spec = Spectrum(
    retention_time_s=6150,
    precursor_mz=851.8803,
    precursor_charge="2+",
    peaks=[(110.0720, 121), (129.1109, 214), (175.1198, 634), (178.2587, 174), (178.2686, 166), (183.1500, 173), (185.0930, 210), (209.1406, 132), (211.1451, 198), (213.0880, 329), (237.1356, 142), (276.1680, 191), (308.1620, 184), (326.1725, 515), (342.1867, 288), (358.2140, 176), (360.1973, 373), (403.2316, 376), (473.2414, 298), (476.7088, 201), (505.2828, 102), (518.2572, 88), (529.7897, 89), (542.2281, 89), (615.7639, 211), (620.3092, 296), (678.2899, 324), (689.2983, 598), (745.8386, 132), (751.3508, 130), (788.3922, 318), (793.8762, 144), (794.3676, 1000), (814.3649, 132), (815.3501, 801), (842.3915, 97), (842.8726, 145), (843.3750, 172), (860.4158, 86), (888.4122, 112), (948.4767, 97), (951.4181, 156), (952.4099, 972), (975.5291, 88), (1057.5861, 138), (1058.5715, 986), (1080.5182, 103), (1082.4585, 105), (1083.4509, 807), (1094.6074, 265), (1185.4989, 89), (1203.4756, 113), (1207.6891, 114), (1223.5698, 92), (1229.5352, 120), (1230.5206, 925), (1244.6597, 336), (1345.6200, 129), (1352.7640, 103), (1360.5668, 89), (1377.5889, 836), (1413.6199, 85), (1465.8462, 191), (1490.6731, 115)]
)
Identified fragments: immonium H 110.0720, y1 175.1198, int(PI-CO) 183.1500, a2 185.0930, int(PI) 211.1451, b2 213.0880, b3-H2O 308.1620, b3 326.1725, int(PIF) 358.2140, y3 403.2316, b4 473.2414, y7 2+ 476.7088, int(PIFF) 505.2828, y4 518.2572, y8 2+ 542.2281, y9 2+ 615.7639, b5 620.3092, y5 678.2899, y10 2+ 689.2983, y11 2+ 745.8386, b6 751.3508, y12 2+ 794.3676, y6 815.3501, parent-H2O 2+ 842.8726, parent-NH3 2+ 843.3750, a7 860.4158, b7 888.4122, y7 952.4099, y8 1083.4509, b9 1185.4989, y9 1230.5206, y10-NH3 1360.5668, y10 1377.5889, b11 1413.6199, y11 1490.6731
Best match: DPIFFMHHC[Carbamidomethyl]N[Deamidated]IDR 0.99
PTMs: carbamidomethylation on C9 and deamidation on N10; Chemical formula: C75H107N21O21S2; Theoretical neutral mass: 1701.7392 Da; Bond coverage: 12 of 12; From protein: Monophenol monooxygenase protein (RHE_PD00076, Q8KIL0); Organism: Rhizobium etli; Measured neutral mass: 1701.746 Da

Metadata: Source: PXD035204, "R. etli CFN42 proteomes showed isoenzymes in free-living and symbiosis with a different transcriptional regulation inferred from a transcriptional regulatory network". The sample is from Rhizobium etli CFN 42. Sample conditions: strain: CFN42; material: bacteroids from root nodules; setting: symbiosis with Phaseolus vulgaris; time: 18 days post-inoculation. Digestion: trypsin. Tandem mass spectra were obtained on LTQ by means of HCD fragmentation.